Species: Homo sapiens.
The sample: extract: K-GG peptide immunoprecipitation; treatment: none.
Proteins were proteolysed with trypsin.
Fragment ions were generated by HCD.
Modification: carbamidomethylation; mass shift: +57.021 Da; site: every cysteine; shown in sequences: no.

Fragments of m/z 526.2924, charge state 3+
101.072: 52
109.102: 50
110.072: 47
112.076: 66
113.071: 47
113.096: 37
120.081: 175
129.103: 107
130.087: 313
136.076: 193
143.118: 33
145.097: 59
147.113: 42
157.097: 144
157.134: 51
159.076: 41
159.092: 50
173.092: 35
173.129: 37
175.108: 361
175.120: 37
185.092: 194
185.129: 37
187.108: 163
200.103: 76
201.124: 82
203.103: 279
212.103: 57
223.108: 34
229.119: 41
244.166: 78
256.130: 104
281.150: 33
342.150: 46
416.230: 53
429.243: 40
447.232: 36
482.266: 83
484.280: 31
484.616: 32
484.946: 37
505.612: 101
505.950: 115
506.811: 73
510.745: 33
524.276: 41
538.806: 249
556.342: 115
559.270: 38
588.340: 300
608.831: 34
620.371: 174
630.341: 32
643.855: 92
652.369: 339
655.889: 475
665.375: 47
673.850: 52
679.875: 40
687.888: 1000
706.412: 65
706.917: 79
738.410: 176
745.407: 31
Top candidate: TTAQVLIRFPM(ox)QR
Estimated confidence: 99%
PTMs: oxidation on M11
Molecular formula: C69H117N21O19S
Theoretical neutral mass: 1575.8555 Da
Precursor mass error: -0.1 ppm
Explained intensity: 63%
From protein: Aldo-keto reductase family 1 member B1 (AKR1B1, P15121)
Position in protein: 244-256
Organism: Homo sapiens
Neutral mass: 1575.855 Da
Ions assigned:
ion	m/z
y11(2+)	687.89
y11-CH4SO(2+)	655.89
a2	175.11
y10(2+)	652.37
y9(2+)	588.34
b2	203.10
y8(2+)	538.81
b2-H2O	185.09
y12(2+)	738.41
Imm-F	120.08
y10-CH4SO(2+)	620.37
y9-CH4SO(2+)	556.34
b3-H2O	256.13
y10-NH3(2+)	643.86
y7(2+)	482.27
y12-CH4SO(2+) 13C	706.92
internal-AQ	200.10
y12-CH4SO(2+)	706.41
internal-TA-CO	145.10
Imm-Q	101.07
y1	175.12
internal-TA	173.09
y5-CH4SO	630.34